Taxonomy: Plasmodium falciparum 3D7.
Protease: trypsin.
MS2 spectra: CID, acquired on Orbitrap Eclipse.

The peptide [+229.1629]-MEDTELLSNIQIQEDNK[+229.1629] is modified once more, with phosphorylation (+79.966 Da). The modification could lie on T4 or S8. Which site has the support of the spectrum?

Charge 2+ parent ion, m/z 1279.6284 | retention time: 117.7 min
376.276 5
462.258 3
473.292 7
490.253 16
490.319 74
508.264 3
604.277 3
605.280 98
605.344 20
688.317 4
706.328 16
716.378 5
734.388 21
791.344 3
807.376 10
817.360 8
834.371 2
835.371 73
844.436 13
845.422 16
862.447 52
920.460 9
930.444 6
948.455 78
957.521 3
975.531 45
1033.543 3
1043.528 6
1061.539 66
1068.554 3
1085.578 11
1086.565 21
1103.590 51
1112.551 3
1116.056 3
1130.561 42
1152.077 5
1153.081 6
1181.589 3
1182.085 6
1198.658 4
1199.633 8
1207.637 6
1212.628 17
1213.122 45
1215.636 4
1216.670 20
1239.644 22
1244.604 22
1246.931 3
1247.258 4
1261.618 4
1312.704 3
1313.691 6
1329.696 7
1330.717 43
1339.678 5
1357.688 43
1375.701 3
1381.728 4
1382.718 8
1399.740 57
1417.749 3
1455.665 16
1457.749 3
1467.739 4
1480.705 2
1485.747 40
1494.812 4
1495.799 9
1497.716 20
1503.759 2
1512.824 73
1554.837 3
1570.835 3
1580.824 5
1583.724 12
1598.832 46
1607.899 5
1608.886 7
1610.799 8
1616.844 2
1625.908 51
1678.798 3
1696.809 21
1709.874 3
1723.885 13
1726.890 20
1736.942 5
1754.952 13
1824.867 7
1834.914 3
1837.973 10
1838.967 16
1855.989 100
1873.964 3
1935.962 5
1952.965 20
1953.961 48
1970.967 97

Checked against b5 at 835.371, b6 at 948.455 and b7 at 1061.539: S8 fits, no fit for T4. The location is S8: [+229.1629]-MEDTELLS[+79.9663]NIQIQEDNK[+229.1629].

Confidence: high, 99%
Peak annotations: 376.276 -> y1 | 490.319 -> y2 | 605.344 -> y3 | 734.388 -> y4 | 862.447 -> y5 | 975.531 -> y6 | 1103.590 -> y7 | 1216.670 -> y8 | 1330.717 -> y9 | 1497.716 -> y10 | 1610.799 -> y11 | 1723.885 -> y12 | 1953.961 -> y14 | 490.253 -> b2 | 605.280 -> b3 | 706.328 -> b4 | 835.371 -> b5 | 948.455 -> b6 | 1061.539 -> b7 | 1455.665 -> b10 | 1583.724 -> b11 | 1696.809 -> b12 | 1824.867 -> b13 | 473.292 -> y2-NH3 | 716.378 -> y4-H2O | 844.436 -> y5-H2O | 845.422 -> y5-NH3 | 957.521 -> y6-H2O | 1085.578 -> y7-H2O | 1086.565 -> y7-NH3 | 1198.658 -> y8-H2O | 1312.704 -> y9-H2O | 1313.691 -> y9-NH3 | 1399.740 -> y10-H3PO4 | 1512.824 -> y11-H3PO4 | 1625.908 -> y12-H3PO4 | 1754.952 -> y13-H3PO4 | 1834.914 -> y13-H2O | 1855.989 -> y14-H3PO4 | 1935.962 -> y14-H2O | 688.317 -> b4-H2O | 817.360 -> b5-H2O | 930.444 -> b6-H2O | 1043.528 -> b7-H2O | 1130.561 -> b8-H3PO4 | 1244.604 -> b9-H3PO4 | 1357.688 -> b10-H3PO4 | 1485.747 -> b11-H3PO4 | 1598.832 -> b12-H3PO4 | 1678.798 -> b12-H2O | 1726.890 -> b13-H3PO4 | 1970.967 -> b15-H3PO4 | 462.258 -> a2 | 807.376 -> a5 | 920.460 -> a6 | 1033.543 -> a7